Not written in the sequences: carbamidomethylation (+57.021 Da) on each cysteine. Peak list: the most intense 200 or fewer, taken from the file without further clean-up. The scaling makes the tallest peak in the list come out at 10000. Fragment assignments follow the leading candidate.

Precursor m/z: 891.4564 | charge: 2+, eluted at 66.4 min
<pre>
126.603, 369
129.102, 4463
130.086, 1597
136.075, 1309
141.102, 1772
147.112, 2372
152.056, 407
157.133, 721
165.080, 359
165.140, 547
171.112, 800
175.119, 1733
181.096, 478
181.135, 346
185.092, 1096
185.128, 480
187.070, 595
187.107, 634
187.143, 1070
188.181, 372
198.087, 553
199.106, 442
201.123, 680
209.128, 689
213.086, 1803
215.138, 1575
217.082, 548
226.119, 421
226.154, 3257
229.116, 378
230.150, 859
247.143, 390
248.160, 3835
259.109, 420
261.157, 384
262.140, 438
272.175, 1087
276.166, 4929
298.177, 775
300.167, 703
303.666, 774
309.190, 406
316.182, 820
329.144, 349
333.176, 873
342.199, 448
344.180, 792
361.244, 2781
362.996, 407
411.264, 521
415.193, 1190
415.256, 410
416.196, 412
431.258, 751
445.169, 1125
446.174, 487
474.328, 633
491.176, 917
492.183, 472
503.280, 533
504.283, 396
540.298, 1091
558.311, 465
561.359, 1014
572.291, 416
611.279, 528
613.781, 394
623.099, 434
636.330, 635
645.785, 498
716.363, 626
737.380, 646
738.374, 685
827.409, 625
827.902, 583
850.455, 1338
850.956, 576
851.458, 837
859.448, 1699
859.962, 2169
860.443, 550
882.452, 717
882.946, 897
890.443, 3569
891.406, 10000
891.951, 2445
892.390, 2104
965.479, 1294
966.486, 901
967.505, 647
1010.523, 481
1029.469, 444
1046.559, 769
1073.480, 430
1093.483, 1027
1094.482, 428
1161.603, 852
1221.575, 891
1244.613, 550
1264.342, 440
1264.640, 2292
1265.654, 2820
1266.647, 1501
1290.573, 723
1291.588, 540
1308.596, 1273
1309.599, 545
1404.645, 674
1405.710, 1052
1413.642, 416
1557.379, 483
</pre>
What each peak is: y1-H2O 129.10; y1-NH3 130.09; y1 147.11; b2-NH3 209.13; b2 226.15; y2-H2O 230.15; y2 248.16; b3-H2O 309.19; y3 361.24; internal SILT 415.26; y4 474.33; y5 561.36; y10-H2O^2 572.29; b10^2 611.28; b11-H2O^2 645.79; y14^2 827.41; precursor-CH4SO^2 859.45; precursor-H2O^2 882.45; precursor-NH3^2 882.95; y9 1046.56; b9 1093.48; b9 13C 1094.48; y10 1161.60; b11-H2O 1290.57; b11 1308.60; b11 13C 1309.60; b12-NH3 1404.65
Suggested sequence: KPTFM[+15.9949]DEEVQSILTK, 90%
PTMs: oxidation on M5
Molecular formula: C78H128N18O27S
Precursor error: +3.7 ppm
Backbone bonds with an ion: 10 of 14
Taxon: Homo sapiens
Residues whose order the peaks leave open: T3-M5, E7-V9

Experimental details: Species in the dataset: Caenorhabditis elegans and Homo sapiens. The proteins had been digested by trypsin. Instrument used: Q Exactive HF. Fragmentation used: HCD.